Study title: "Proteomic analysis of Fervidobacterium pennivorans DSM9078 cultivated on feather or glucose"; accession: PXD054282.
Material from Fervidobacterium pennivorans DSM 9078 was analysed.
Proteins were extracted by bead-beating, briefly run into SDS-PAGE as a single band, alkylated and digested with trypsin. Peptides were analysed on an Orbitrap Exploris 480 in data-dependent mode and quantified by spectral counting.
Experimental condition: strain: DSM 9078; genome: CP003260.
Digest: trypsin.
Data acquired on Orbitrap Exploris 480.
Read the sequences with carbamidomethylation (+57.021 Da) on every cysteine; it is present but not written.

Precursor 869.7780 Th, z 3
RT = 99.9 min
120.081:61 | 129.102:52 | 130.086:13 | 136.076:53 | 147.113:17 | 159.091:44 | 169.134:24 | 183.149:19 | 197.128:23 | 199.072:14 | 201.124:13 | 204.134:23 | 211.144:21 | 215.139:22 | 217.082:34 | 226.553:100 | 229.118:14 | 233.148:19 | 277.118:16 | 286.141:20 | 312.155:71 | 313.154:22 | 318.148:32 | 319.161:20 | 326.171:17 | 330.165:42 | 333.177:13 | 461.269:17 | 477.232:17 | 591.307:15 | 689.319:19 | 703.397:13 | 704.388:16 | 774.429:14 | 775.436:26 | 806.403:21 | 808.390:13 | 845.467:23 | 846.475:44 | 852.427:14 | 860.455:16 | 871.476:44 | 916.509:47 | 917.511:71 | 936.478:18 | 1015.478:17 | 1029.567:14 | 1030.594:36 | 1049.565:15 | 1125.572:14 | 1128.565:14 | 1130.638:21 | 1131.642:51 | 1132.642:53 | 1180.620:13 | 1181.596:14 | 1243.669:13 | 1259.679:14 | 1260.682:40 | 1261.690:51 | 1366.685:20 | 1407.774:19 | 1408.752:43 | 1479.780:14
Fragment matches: 147.113 y(1), 204.134 y(2), 319.161 y(3), 808.390 y(7), 936.478 y(8), 1049.565 y(9), 1180.620 y(10), 1366.685 y(11), 1479.780 y(12), 211.144 b(2), 1015.478 b(9), 1128.565 b(10), 129.102 y(1)-18, 130.086 y(1)-17, 183.149 a(2), 120.081 imm F, 159.091 imm W
Best hit: LPVENAEDFIIWMLKEFNVDGK, probability 99%
Formula: C121H183N27O35S
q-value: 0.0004
Source protein: Aminotransferase (Ferpe_1560, H9UDN4)
Position in protein: 328-349
Residues whose order the peaks leave open: L1-P2, V3-F9, E16-V19